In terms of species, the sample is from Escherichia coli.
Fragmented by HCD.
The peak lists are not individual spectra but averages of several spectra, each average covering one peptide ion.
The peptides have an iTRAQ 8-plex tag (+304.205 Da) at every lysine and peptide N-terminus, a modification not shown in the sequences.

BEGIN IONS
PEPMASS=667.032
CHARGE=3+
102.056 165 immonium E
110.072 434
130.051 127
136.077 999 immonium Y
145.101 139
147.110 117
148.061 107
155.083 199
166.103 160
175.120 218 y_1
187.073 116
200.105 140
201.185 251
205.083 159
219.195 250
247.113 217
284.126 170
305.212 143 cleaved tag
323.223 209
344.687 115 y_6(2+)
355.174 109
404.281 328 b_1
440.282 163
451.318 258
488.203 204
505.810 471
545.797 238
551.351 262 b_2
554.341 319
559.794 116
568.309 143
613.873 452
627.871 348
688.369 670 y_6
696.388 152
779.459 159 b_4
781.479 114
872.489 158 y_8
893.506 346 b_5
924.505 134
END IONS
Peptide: VFIDNYAAIPSESIR
P(correct): 99%
Next best: none
Chemical formula: C84[13C]7H143N22[15N]O27 | Intensity explained: 37% | Cleavages seen: 7 of 14 | Residues the ladder does not order: I3-D4, Y6-A7, A8-I9, P10-I14